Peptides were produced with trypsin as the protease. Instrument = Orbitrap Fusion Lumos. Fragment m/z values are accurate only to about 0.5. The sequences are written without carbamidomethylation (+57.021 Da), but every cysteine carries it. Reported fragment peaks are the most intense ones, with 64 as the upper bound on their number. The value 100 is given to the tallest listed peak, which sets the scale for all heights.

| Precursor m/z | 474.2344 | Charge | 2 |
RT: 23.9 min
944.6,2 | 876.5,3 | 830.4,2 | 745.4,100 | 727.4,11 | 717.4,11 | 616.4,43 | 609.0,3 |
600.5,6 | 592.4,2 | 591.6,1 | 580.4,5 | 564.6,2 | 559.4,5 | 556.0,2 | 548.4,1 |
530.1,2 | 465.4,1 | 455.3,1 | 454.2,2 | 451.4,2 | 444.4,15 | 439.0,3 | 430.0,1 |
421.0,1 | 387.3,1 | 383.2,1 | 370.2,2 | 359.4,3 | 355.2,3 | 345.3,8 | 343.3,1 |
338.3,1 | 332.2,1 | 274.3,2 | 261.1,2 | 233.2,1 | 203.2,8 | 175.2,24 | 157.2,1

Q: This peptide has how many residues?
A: 9 residues long.

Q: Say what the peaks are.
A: 274.3 -> y2 | 345.3 -> y3 | 444.4 -> y4 | 559.4 -> y5 | 616.4 -> y6 | 745.4 -> y7 | 876.5 -> y8 | 439.0 -> y8++ | 203.2 -> b2 | 727.4 -> y7-H2O | 175.2 -> y1 or a2

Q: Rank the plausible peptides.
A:
1. AMEGDVAVR - secure

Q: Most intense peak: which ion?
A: The peak at m/z 745.4 is assigned to y7, which represents the last 7 residues (EGDVAVR), charge 1+.

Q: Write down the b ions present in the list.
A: b2.